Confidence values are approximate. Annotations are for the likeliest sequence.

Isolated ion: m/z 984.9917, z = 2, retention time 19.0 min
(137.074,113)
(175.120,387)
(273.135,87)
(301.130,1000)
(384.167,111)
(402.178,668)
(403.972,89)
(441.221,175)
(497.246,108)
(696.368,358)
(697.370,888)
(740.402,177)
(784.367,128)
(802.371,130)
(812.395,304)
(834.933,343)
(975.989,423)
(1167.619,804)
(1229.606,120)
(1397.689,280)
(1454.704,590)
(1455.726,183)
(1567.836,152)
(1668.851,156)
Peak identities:
175.120 → y1
441.221 → y3
740.402 → y6
1167.619 → y10
1397.689 → y12
1454.704 → y13
1668.851 → y15
834.933 → y15 2+
301.130 → b2
402.178 → b3
802.371 → b7
384.167 → b3-H2O
497.246 → b4-H2O
784.367 → b7-H2O
273.135 → a2
975.989 → prec-H2O 2+
Proposed peptides:
1) YHTLGTEPSKDTVVHER | secure
Elemental formula: C85H133N25O29; Precursor mass error: -0.6 ppm; Intensity explained: 72%; Bond coverage: 8 of 16; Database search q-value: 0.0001; Protein match: prolyl oligopeptidase (pep, Q1DAS8); Precursor neutral mass: 1967.969 Da; Order taken from the database: Y1-H2, T6-E7, P8-D11, T12-V14, H15-E16

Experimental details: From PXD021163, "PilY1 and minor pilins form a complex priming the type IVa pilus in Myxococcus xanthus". This sample is of Myxococcus xanthus DK 1622 origin. Sample conditions: strain: DK1622 derivative. Protein digestion was performed with trypsin. Recorded on Q Exactive.